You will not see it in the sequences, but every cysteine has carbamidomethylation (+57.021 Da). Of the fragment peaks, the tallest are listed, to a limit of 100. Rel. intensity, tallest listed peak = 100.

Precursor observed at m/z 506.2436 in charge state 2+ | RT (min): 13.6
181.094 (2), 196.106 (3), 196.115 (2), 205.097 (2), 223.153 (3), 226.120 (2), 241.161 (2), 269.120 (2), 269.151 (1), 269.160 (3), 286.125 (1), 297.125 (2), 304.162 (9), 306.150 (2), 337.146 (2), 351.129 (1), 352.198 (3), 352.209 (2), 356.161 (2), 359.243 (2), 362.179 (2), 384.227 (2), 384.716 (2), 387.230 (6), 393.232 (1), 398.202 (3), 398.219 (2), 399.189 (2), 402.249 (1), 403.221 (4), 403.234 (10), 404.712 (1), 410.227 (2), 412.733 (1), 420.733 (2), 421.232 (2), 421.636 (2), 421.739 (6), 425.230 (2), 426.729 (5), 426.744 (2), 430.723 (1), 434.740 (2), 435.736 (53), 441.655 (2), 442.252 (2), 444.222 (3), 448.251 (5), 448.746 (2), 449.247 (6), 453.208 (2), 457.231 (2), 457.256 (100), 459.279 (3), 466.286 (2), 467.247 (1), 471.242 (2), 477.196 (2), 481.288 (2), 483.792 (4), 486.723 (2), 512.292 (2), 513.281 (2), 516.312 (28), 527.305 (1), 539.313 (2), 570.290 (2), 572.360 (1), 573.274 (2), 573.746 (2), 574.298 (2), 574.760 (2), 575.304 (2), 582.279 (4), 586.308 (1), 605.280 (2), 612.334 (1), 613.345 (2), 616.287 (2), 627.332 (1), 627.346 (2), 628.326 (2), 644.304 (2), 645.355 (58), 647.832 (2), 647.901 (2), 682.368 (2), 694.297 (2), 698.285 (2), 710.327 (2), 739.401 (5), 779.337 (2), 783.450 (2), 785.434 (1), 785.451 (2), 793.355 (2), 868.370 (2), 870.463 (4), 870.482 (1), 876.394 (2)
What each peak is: 304.162 -> y2 +ER | 403.234 -> y3 +V | 516.312 -> y4 +L | 645.355 -> y5 +E | 387.230 -> y6++ +K | 627.346 -> y5-H2O | 628.326 -> y5-NH3 | 421.739 -> y7-H3PO4++ | 269.160 -> b3-H3PO4 | 398.202 -> b4-H3PO4 | 739.401 -> b7-H3PO4 | 457.256 -> parent-H3PO4++ | 471.242 -> int ELVE
Peptide matches: {"AS[Phospho]KELVER": "99%"}
Modified residues: phosphorylation on S2
Formula: C39H71N12O17P
Error: -7.0 ppm
Share of listed intensity explained: 50%
Cleavages seen: 5 of 7
Observed mass: 1010.473 Da

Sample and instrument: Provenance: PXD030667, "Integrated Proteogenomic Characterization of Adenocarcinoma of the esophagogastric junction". Sampled organism(s): Homo sapiens. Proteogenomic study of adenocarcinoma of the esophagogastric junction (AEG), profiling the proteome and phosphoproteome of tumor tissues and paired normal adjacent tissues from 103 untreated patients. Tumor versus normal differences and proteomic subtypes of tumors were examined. Protease for the digest: trypsin. Mass spectrometer: autoflex.